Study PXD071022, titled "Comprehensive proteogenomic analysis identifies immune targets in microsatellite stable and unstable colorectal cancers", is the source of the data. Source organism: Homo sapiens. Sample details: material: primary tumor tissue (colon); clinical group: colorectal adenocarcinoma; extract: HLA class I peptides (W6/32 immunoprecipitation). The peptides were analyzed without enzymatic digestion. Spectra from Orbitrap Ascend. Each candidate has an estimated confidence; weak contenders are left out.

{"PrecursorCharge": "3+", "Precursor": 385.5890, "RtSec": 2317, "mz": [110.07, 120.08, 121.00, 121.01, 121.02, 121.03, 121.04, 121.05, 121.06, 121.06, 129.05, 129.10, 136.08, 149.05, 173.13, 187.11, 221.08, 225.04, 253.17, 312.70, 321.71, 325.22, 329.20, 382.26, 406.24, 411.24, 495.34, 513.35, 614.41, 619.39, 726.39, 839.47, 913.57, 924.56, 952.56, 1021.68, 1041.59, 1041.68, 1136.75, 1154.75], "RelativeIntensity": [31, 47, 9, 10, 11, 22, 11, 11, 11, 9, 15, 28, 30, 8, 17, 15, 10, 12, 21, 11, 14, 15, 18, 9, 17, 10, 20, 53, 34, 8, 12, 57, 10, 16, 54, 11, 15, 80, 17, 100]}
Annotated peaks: 513.35 = y4, 1041.68 = y8, 495.34 = b4, 321.71 = b5++ +F, 253.17 = b2-NH3, 312.70 = b5-H2O++, 1154.75 = p, 382.26 = internal RPK, 120.08 = immonium F
Top candidate: IRPKFPRKL - 90%
PTMs: none
Elemental formula: C55H95N17O10
Calculated mass: 1153.7448 Da
Error: +0.3 ppm
Share of listed intensity explained: 39%
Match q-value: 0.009
Protein: Histone lysine demethylase PHF8 (PHF8, Q9UPP1)
Protein positions: 670-678
Protein's organism: Homo sapiens
Residues the ladder does not order: R2-K4, P6-L9